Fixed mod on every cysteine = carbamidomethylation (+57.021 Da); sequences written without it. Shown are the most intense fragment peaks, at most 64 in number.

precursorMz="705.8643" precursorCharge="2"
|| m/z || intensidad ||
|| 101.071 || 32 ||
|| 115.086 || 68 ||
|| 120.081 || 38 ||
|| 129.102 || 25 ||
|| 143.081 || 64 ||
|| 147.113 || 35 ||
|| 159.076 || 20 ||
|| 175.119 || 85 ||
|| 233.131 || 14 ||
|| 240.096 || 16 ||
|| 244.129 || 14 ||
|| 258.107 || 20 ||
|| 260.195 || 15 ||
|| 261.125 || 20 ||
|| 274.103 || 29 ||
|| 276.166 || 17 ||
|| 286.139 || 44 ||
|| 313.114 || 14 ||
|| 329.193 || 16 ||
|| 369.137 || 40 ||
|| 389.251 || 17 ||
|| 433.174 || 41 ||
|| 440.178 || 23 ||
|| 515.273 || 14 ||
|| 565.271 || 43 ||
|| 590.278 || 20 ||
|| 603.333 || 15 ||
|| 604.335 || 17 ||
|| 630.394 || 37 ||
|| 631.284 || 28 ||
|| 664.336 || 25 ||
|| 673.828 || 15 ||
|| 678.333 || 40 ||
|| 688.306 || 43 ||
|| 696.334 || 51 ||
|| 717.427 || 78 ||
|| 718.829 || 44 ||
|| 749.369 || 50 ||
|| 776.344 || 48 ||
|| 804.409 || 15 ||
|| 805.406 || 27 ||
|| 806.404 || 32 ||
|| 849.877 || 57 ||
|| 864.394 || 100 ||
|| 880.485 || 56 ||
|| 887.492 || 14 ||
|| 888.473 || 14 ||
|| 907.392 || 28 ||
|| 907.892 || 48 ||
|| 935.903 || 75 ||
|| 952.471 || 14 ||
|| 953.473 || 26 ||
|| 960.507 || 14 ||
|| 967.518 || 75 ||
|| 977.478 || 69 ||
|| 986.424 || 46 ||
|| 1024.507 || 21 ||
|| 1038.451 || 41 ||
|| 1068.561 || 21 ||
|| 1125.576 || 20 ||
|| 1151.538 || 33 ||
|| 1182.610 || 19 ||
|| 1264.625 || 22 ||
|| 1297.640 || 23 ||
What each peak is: 175.119 is y1; 276.166 is y2; 389.251 is y3; 630.394 is y6; 717.427 is y7; 880.485 is y8; 967.518 is y9; 1068.561 is y10; 1125.576 is y11; 1182.610 is y12; 1297.640 is y13; 286.139 is b3
Ranking: {"LDGGTSYSGAIITR": "99%"}
Modifications: none; Elemental formula: C60H99N17O22; Monoisotopic mass: 1409.7151 Da; Bond coverage: 11 of 13; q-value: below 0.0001; Order not fixed by the main ion series: G9-I11
Likely interfering peptide: GDIM(ox)IDAGNANFR, 2+, precursor 705.33. Ions: 433.174 is b4; 678.333 is y6; 749.369 is y7; 864.394 is y8; 977.478 is y9

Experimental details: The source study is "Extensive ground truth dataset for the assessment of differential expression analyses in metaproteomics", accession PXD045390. Peptides were produced with trypsin as the protease. Which instrument and fragmentation? Orbitrap Exploris 480 and HCD.